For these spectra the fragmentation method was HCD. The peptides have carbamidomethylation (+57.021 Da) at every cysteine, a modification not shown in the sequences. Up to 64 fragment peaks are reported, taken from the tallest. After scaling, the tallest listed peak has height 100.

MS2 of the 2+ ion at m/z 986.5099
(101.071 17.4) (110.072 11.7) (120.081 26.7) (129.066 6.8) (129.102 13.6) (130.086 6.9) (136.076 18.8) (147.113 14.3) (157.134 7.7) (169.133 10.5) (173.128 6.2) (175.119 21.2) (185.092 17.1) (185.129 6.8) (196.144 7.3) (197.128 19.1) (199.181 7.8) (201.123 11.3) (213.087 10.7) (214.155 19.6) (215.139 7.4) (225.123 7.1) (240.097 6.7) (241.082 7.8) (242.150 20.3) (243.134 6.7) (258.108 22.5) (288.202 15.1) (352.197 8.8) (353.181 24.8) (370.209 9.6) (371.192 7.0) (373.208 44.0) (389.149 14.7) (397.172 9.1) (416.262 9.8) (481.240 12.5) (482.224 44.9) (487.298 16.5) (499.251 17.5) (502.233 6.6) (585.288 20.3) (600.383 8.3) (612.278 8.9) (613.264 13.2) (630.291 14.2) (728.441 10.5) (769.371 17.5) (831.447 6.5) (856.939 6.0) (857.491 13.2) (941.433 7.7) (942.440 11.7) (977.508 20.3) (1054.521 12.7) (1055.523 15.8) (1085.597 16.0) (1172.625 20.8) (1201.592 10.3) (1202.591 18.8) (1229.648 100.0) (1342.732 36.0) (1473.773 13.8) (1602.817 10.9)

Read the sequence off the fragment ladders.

The precursor ion at m/z 986.5099 carries charge 2+, so its neutral mass is 1971.005 Da.

The y series is read from the C-terminus and starts from water plus a proton (19.018):
y1 175.119: +156.101 = R
y2 288.202: +113.083 = L/I
y3 416.262: +128.060 = Q
y4 487.298: +71.036 = A
y5 600.383: +113.085 = L/I
y6 728.441: +128.058 = Q
y7 857.491: +129.050 = E
y9 1085.597: +228.106 = a gap that could be D + L/I, or E + V, or M + P
y10 1172.625: +87.028 = S
y11 1229.648: +57.023 = G
y12 1342.732: +113.084 = L/I
y13 1473.773: +131.041 = M
y14 1602.817: +129.044 = E
The last y ion falls 369.20 short of MH+, which corresponds to an unassigned stretch

Starting from a proton (1.007), the b series reads from the N-terminus:
b2 242.150: +241.143 = a gap that could be L/I + Q
b3 370.209: +128.059 = Q
b4 499.251: +129.042 = E
b5 630.291: +131.040 = M

Result: <gap 241.143>QEMLGS<gap 228.106>EQLAQLR, incomplete where a mass is shown. L = Leu or Ile.

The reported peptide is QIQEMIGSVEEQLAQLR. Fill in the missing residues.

QI accounts for the 241.143 gap (calc. 241.143).
VE accounts for the 228.106 gap (calc. 228.111).
Total: 1971.010 Da calculated, 1971.005 Da from the precursor.

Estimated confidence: 0.99
Peak identities: a1 (101.071), int. LA-28 (157.134), y1 (175.119), int. LA (185.129), a2 (214.155), b2-17 (225.123), int. QE-18 (240.097), b2 (242.150), int. QE (258.108), y2 (288.202), b3-18 (352.197), b3-17 (353.181), b3 (370.209), int. IQE (371.192), int. QEM (389.149), y3 (416.262), b4-18 (481.240), b4-17 (482.224), y4 (487.298), b4 (499.251), int. IQEM (502.233), y5 (600.383), b5-18 (612.278), b5-17 (613.264), b5 (630.291), y6 (728.441), y15-18^2 (856.939), y7 (857.491), parent-18^2 (977.508), y9 (1085.597), y10 (1172.625), y11 (1229.648), y12 (1342.732), y13 (1473.773), y14 (1602.817)